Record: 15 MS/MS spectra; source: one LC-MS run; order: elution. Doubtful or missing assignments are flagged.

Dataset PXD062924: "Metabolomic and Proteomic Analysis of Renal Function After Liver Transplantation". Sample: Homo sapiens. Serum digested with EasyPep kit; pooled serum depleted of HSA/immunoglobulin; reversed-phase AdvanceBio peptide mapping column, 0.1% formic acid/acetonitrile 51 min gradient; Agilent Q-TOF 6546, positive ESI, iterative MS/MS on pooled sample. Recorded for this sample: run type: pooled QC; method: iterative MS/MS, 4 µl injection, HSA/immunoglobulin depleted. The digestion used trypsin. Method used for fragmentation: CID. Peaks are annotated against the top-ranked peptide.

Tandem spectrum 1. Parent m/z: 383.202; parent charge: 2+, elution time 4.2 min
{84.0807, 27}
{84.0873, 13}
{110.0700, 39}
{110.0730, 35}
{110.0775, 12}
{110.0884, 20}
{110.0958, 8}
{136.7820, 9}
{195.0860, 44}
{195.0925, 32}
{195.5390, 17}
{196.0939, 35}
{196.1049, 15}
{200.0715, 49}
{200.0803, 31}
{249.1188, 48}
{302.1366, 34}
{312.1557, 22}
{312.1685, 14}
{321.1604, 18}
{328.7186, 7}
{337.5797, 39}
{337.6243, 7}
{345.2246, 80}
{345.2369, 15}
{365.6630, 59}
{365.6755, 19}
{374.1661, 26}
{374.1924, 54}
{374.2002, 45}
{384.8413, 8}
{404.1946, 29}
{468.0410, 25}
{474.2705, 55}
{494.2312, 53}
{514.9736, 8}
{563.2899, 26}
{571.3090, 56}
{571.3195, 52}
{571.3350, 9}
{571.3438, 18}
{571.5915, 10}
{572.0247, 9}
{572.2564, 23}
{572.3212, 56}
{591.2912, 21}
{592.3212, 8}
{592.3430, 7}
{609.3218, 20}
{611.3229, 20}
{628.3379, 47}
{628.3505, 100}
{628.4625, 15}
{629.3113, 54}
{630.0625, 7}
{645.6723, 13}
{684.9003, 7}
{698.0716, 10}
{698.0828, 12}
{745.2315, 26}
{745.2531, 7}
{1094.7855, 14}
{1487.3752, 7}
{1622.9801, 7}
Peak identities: 110.0700 H immonium, 195.0860 b2, 345.2246 y3, 374.2002 precursor-18(2+), 474.2705 y4, 563.2899 a6, 571.3195 y5, 591.2912 b6, 611.3229 y6-17, 628.3379 y6
Best match: HGPEGLR [confident, 99%]
Modifications: none; Theoretical neutral mass: 764.3929 Da; Matched intensity: 25%; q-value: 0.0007; Protein's organism: Homo sapiens; Cleavage: one end was not made by the enzyme

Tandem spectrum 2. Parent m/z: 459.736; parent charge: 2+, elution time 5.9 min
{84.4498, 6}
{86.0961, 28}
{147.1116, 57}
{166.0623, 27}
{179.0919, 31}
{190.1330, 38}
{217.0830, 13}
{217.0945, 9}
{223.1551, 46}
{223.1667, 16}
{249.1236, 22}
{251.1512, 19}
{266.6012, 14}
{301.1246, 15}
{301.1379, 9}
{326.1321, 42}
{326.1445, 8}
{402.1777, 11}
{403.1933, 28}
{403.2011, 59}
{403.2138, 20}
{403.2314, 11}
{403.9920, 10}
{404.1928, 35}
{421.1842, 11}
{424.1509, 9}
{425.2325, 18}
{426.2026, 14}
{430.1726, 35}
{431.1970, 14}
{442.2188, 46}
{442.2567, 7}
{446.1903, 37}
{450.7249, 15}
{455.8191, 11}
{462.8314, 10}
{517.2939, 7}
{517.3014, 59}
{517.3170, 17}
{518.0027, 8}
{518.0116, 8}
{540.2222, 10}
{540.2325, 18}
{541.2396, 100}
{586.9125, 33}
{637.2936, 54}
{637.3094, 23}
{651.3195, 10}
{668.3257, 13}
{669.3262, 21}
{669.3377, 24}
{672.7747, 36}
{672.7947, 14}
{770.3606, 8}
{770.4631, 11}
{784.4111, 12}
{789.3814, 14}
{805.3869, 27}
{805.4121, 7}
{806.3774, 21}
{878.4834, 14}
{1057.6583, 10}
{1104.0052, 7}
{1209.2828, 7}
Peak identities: 86.0961 L/I immonium, 147.1116 y1, 223.1551 a2, 251.1512 b2, 402.1777 b3, 403.1933 y6(2+), 517.3014 y4, 668.3257 y5, 805.3869 y6
Best match: LHELQEK with a sodium ion in place of a proton (+21.982 Da); the site is not settled [probable, 90%]
Protein's organism: Homo sapiens

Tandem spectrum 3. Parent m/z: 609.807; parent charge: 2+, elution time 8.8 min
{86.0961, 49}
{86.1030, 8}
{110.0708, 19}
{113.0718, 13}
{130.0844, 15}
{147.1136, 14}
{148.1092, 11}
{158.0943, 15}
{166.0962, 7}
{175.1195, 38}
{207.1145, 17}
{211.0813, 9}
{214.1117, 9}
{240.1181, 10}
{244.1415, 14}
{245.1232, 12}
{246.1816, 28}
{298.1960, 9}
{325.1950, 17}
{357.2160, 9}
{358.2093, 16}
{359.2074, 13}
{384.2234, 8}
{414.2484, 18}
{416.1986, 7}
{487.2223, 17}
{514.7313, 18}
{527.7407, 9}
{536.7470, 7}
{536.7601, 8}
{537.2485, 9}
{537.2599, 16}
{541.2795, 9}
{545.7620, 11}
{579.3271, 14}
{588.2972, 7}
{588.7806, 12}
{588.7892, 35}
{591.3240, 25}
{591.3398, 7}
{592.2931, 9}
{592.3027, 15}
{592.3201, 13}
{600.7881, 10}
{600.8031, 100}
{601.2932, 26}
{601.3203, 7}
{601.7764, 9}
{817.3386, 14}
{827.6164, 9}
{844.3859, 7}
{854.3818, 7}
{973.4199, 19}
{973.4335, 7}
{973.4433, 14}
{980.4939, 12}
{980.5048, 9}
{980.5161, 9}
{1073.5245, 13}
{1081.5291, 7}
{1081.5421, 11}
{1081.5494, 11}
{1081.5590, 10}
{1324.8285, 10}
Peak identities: 86.0961 L/I immonium, 110.0708 H immonium, 130.0844 y1-17, 147.1136 y1, 246.1816 y2, 357.2160 y3-18, 487.2223 b8(2+), 536.7601 b9(2+), 541.2795 y9(2+), 600.8031 precursor-18(2+), 601.2932 precursor-17(2+), 844.3859 b7, 973.4335 b8, 980.5048 y8, 1081.5494 y9
Best match: HTLNQIDEVK with a sodium ion in place of a proton (+21.982 Da); the site is not settled [probable, 90%]
Protein's organism: Homo sapiens

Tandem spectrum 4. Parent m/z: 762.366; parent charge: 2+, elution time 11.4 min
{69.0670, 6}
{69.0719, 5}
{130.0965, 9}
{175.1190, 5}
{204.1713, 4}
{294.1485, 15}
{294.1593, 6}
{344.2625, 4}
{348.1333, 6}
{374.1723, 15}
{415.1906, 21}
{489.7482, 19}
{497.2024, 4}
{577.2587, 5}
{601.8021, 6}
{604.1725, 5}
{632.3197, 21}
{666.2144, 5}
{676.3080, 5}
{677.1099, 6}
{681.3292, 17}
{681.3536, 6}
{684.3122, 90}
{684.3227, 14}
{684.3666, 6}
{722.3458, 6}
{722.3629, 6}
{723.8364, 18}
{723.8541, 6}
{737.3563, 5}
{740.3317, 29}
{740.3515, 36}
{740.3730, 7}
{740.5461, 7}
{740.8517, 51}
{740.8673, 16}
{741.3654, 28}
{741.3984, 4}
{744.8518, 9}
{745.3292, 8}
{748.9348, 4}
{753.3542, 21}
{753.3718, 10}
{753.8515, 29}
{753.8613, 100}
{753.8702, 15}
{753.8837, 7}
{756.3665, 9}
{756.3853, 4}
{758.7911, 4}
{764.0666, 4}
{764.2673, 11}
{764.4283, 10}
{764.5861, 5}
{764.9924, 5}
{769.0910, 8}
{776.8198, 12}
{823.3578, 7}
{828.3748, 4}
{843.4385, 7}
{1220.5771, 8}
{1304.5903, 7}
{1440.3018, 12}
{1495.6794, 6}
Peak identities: 175.1190 y1, 374.1723 b3, 632.3197 y11(2+), 753.3542 precursor-18(2+), 753.8515 precursor-17(2+), 843.4385 y8
Best match: MELERPGGNEITR plus a sodium ion in place of a proton (+21.982 Da), site not determined [unlikely, 35%]; or anything else [likely, 65%]

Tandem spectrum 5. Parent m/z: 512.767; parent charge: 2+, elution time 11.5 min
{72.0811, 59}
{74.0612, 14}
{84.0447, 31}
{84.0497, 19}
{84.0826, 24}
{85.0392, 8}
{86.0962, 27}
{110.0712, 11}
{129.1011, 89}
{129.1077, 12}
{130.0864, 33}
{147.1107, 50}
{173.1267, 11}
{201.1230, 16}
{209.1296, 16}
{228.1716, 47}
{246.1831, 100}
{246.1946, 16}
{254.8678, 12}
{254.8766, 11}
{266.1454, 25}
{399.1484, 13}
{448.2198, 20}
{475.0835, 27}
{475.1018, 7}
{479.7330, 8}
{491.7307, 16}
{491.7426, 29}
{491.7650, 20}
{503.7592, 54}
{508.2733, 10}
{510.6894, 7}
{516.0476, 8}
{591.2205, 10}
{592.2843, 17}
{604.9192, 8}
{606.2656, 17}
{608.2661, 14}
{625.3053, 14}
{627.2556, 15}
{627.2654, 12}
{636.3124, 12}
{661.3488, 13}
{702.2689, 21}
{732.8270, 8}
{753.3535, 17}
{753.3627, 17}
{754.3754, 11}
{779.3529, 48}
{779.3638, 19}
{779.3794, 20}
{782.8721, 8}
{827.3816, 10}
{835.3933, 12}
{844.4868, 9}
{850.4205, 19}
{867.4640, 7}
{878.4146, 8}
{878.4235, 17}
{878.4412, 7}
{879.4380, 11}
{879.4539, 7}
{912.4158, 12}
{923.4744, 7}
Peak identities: 72.0811 V immonium, 74.0612 a1, 84.0447 E-18 immonium, 86.0962 L/I immonium, 129.1011 y1-18, 130.0864 y1-17, 147.1107 y1, 246.1831 y2, 503.7592 precursor-18(2+), 625.3053 y5, 753.3627 y6, 779.3529 b7, 850.4205 a8, 878.4235 b8, 923.4744 y8
Best match: TGLQEVEVK, carrying a sodium ion in place of a proton (+21.982 Da) at an undetermined site [probable, 90%]
Protein's organism: Homo sapiens

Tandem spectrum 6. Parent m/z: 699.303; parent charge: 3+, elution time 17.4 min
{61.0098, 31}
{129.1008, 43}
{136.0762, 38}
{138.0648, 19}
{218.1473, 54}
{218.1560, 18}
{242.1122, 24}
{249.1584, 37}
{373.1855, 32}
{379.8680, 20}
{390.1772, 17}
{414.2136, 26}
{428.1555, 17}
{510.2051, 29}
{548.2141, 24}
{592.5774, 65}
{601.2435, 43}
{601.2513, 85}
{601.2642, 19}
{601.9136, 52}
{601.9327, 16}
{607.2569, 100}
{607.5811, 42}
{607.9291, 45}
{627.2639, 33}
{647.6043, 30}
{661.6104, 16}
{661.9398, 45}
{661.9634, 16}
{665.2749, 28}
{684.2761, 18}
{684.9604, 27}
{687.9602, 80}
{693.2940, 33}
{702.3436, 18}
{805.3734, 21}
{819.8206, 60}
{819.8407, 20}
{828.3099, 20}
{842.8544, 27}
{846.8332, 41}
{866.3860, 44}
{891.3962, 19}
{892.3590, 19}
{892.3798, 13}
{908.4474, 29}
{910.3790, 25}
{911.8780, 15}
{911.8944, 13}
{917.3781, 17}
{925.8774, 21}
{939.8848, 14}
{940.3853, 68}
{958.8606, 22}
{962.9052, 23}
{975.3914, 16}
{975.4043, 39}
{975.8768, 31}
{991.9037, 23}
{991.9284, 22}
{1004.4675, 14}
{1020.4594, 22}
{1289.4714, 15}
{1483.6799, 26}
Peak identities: none
Best match: unidentified

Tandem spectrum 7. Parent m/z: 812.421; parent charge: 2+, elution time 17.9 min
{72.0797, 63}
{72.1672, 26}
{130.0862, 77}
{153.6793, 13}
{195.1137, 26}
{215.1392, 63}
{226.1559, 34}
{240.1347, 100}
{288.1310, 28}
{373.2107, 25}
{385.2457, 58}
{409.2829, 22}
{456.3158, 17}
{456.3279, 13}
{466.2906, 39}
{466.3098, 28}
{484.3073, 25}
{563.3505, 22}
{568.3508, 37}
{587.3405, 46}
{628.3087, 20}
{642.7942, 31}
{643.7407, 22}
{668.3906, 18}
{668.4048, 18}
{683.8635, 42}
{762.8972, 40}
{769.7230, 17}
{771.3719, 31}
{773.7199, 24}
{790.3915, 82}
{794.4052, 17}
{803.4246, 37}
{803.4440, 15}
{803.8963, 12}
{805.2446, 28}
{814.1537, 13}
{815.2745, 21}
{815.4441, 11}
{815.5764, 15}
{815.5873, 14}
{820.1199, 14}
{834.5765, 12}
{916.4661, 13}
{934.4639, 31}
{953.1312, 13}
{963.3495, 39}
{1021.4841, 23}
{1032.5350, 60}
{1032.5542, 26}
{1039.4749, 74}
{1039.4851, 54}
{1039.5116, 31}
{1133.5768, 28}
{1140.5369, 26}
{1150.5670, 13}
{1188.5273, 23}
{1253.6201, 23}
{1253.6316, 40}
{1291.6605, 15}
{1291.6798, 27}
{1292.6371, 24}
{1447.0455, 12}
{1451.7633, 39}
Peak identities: 72.0797 V immonium, 130.0862 y1-17, 240.1347 b3-18, 385.2457 internal SALL, 466.3098 b5-18, 484.3073 b5, 683.8635 y12(2+), 762.8972 y14(2+), 803.4246 precursor-18(2+), 803.8963 precursor-17(2+), 1021.4841 y9-18, 1032.5350 b10, 1039.4851 y9, 1133.5768 b11, 1140.5369 y10, 1253.6201 y11, 1291.6605 b13
Best match: VSALLTPAEQTGTWK with a sodium ion in place of a proton (+21.982 Da); the site is not settled [probable, 90%]
Protein's organism: Homo sapiens

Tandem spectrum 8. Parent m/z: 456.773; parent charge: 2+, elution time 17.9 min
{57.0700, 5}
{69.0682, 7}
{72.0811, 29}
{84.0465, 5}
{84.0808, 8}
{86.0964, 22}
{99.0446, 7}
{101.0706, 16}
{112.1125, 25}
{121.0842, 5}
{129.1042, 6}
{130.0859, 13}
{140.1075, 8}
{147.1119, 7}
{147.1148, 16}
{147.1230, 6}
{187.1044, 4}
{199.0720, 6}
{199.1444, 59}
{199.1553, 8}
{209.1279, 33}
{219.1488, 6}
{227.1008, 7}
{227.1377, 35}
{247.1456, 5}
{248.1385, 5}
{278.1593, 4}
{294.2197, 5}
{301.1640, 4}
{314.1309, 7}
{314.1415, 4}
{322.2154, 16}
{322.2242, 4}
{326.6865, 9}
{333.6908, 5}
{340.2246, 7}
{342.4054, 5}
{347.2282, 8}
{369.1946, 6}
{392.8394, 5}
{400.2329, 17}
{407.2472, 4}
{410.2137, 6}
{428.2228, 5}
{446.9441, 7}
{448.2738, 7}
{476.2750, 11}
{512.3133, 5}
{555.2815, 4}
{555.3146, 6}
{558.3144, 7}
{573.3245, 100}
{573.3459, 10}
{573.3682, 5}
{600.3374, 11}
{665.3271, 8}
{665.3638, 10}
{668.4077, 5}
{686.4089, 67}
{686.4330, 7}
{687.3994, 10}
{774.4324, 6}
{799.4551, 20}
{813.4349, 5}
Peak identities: none
Best match: not identified

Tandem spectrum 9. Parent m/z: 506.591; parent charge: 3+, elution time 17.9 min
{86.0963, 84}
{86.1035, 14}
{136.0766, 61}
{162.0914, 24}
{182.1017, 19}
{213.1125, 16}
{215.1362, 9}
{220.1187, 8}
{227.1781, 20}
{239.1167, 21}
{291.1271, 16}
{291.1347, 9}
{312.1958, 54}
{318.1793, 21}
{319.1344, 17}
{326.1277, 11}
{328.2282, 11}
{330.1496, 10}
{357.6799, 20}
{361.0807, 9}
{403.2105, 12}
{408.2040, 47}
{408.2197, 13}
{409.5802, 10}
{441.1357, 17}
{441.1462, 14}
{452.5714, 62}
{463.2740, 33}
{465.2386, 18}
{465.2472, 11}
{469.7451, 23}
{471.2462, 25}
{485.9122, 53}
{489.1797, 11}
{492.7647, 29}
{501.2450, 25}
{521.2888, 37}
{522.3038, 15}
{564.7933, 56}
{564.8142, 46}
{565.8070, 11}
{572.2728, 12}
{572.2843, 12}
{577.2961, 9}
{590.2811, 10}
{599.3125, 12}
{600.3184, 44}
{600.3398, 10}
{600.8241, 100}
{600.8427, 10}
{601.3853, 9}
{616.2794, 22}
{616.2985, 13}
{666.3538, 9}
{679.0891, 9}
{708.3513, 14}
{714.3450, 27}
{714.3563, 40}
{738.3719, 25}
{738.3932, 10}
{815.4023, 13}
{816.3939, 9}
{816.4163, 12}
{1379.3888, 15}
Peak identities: 86.0963 L/I immonium, 136.0766 Y immonium, 162.0914 a1, 291.1347 a2, 319.1344 b2, 357.6799 y6(2+), 408.2040 y7(2+), 471.2462 b8(2+), 521.2888 y9(2+), 564.8142 y10(2+), 572.2728 b10(2+), 577.2961 y5, 590.2811 b5, 600.3184 y11(2+), 714.3563 y6, 815.4023 y7
Best match: [Delta:H(2)C(2)]-YEASILTHDSSIR [possible, 60%]; or anything else [possible, 40%]

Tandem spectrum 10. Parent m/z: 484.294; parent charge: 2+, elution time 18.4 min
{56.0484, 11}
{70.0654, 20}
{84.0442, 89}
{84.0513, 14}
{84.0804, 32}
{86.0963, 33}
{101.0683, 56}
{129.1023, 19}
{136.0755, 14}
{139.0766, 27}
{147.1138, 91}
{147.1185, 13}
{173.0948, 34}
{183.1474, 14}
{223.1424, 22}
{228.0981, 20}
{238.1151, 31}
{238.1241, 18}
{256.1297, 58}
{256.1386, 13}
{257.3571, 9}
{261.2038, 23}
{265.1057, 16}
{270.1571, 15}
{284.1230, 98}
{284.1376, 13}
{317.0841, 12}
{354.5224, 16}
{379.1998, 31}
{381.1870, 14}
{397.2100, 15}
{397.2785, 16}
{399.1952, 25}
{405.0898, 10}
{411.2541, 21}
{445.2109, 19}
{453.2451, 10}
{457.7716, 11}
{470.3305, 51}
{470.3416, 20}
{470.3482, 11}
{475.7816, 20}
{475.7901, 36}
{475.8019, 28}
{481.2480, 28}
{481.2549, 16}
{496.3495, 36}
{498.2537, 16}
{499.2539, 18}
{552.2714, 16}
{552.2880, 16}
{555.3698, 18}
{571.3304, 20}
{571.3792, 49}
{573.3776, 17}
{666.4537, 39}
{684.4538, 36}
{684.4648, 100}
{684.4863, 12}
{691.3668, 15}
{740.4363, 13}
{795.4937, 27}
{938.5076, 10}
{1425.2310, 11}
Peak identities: 70.0654 P immonium, 84.0442 E-18 immonium, 84.0804 K-17 immonium, 86.0963 L/I immonium, 129.1023 y1-18, 147.1138 y1, 256.1297 a2, 284.1230 b2, 379.1998 b3-18, 397.2100 b3, 470.3305 y4, 475.7816 precursor-17(2+), 498.2537 b4, 571.3792 y5, 666.4537 y6-18, 684.4648 y6, 691.3668 b6-17, 795.4937 y7-17
Best match: [Delta:H(2)C(2)]-EQLTPLIK [probable, 85%]; or anything else [unlikely, 15%]
Modifications: an acetaldehyde adduct on the N-terminus; Theoretical neutral mass: 966.5750 Da; Matched intensity: 48%; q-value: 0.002; Protein's organism: Homo sapiens

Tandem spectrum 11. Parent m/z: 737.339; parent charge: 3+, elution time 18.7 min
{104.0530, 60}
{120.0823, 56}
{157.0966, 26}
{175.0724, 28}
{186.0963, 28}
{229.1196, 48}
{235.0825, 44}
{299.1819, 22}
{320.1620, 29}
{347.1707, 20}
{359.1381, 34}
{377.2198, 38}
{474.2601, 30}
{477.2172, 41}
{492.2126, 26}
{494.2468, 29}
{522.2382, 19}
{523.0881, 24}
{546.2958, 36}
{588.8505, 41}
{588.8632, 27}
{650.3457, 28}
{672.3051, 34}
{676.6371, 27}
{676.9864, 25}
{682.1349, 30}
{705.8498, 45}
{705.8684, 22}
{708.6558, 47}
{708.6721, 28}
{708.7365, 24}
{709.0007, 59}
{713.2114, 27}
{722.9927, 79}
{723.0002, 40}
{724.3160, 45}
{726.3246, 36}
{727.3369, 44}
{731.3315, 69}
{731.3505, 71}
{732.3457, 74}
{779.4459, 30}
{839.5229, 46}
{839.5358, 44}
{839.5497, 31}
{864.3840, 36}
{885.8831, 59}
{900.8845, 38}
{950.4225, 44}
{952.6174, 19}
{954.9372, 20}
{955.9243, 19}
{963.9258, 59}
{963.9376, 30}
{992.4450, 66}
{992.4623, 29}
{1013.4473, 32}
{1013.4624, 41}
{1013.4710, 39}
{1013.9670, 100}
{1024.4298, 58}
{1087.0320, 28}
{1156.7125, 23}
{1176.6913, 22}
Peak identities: 104.0530 M immonium, 120.0823 F immonium, 157.0966 a2, 347.1707 y3-18, 705.8498 b13(2+), 731.3315 precursor-18(3+), 885.8831 y15(2+), 954.9372 y17-18(2+), 963.9258 y17(2+), 1013.4624 y18(2+)
Best match: SPVGVQPILNEHTFC[Carbamidomethyl]AGMSK + a calcium ion in place of two protons (+37.947 Da) (site open) [possible, 40%]; or anything else [possible, 60%]

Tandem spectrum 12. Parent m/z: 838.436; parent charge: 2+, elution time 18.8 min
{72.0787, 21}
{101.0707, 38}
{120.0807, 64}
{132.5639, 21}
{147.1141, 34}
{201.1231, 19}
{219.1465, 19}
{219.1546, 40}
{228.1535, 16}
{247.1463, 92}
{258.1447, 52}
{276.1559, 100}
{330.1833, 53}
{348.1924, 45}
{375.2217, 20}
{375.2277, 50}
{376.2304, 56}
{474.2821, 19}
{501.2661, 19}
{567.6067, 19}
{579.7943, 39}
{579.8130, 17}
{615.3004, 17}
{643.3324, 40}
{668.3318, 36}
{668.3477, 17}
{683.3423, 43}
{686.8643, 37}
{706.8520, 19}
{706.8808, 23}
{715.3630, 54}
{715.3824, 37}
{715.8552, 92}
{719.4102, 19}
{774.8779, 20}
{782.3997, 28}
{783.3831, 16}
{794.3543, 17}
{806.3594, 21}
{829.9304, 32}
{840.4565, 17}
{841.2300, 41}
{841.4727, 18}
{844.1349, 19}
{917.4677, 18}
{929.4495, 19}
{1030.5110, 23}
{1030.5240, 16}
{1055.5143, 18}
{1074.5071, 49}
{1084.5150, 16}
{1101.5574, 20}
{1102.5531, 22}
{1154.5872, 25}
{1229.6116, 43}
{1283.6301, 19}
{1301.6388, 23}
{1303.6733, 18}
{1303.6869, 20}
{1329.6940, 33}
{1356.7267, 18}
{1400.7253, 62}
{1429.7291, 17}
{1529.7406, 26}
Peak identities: none
Best match: none found

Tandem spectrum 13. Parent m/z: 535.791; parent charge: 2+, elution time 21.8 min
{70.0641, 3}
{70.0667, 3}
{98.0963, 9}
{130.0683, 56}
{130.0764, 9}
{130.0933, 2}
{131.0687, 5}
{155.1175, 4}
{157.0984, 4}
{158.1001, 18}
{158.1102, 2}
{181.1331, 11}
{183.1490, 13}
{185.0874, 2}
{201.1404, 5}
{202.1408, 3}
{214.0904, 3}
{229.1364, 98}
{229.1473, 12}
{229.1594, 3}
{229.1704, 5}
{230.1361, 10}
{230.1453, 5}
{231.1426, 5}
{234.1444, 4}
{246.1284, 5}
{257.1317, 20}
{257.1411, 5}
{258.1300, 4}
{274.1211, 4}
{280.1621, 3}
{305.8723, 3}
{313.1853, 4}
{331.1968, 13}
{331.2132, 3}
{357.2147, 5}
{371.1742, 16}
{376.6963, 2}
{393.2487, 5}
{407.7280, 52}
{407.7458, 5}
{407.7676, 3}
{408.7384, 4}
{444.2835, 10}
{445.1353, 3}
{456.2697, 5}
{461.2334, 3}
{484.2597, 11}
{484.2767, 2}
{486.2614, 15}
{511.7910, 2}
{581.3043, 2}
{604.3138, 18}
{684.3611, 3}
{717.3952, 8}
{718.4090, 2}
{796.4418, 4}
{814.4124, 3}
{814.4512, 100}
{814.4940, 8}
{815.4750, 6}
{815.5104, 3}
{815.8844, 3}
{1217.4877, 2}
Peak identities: 70.0641 P immonium, 98.0963 a1, 229.1364 a2, 234.1444 y2, 246.1284 internal IC[Carbamidomethyl]-28, 257.1317 b2, 274.1211 internal IC[Carbamidomethyl], 313.1853 y3-18, 331.1968 y3, 371.1742 internal PIC[Carbamidomethyl], 407.7280 y7(2+), 444.2835 y4, 484.2597 internal PIC[Carbamidomethyl]L, 604.3138 y5, 717.3952 y6, 796.4418 y7-18, 814.4512 y7
Best match: [Delta:H(2)C(2)]-VMPIC[Carbamidomethyl]LPSK [likely, 65%]; or anything else [unlikely, 35%]

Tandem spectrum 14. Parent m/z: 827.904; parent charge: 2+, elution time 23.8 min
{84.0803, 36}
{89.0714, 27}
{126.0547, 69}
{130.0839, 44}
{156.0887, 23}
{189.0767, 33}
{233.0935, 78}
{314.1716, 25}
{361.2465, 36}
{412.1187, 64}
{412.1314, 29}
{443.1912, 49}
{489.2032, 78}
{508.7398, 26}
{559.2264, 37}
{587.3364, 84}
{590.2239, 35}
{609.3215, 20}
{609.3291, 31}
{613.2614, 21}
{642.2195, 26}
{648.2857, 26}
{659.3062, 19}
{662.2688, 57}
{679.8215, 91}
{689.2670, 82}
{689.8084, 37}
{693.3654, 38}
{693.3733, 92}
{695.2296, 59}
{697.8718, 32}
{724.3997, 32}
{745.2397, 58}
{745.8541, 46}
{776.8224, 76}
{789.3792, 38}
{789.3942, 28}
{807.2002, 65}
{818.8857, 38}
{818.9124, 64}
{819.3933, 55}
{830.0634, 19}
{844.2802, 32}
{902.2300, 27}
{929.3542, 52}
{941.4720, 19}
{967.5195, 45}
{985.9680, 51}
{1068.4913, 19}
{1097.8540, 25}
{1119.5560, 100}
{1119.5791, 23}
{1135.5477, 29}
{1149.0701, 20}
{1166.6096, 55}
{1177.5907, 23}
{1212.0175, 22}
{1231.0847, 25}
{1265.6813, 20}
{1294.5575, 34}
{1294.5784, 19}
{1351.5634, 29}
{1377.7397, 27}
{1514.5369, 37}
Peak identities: none
Best match: no peptide assigned

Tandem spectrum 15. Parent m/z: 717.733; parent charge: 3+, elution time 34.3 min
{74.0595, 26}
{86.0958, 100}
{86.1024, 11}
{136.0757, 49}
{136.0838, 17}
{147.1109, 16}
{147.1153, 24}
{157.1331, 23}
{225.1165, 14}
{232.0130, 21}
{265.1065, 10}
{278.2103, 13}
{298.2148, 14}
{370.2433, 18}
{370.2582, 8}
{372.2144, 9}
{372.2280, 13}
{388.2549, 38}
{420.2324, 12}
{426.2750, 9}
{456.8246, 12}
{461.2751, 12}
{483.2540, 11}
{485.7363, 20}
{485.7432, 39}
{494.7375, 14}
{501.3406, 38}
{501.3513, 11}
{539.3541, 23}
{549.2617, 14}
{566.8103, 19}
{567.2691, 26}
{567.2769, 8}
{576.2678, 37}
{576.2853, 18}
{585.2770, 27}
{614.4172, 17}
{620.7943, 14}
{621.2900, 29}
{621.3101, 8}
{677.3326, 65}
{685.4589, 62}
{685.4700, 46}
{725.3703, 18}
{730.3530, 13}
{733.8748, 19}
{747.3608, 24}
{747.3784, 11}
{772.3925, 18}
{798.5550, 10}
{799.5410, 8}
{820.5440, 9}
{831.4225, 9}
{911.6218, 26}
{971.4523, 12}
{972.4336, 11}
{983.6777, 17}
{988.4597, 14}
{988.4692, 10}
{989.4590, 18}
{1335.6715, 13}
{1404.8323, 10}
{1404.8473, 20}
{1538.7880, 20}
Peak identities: 74.0595 y1(2+), 86.0958 L/I immonium, 136.0757 Y immonium, 147.1109 y1, 370.2433 y3-18, 388.2549 y3, 461.2751 internal YALL, 501.3406 y4, 614.4172 y5, 685.4589 y6, 730.3530 b6-17, 747.3608 b6, 798.5550 y7, 911.6218 y8, 988.4692 b9-18, 989.4590 b9-17, 1335.6715 b12-18, 1404.8473 y13
Best match: QLYNVEATSYALLALLQLK [probable, 90%]
Modifications: none; Theoretical neutral mass: 2150.1987 Da; Matched intensity: 39%; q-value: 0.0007; Protein's organism: Homo sapiens